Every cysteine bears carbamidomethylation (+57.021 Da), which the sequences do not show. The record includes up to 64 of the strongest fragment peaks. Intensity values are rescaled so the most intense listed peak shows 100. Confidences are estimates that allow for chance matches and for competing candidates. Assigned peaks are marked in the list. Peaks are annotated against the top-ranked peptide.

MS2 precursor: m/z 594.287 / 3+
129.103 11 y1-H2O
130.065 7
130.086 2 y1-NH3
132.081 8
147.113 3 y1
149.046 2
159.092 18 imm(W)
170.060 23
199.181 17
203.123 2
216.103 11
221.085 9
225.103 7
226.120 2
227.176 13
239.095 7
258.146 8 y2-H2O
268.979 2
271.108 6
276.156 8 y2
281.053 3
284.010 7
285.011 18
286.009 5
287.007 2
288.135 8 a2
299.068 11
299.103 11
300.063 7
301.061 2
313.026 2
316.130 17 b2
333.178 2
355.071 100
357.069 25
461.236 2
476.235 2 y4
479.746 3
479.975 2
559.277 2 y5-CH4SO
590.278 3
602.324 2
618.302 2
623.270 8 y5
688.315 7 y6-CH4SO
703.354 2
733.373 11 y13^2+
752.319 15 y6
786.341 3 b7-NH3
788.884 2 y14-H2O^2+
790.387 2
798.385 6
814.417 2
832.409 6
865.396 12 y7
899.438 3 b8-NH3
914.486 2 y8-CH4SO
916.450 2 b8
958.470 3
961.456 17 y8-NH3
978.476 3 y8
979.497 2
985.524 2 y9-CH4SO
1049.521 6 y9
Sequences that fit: {"WESSNKALLEM[+15.9949]AEEK": "99%"}
Modifications: oxidation on M11 | Elemental formula: C76H121N19O28S | Organism: Homo sapiens | Measured neutral mass: 1779.839 Da | Order not fixed by the main ion series: W1-E2, S3-K6, A12-E13

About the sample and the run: In terms of species, the sample is from Homo sapiens. The protein sample was treated with trypsin for digestion. Precursors were fragmented using HCD.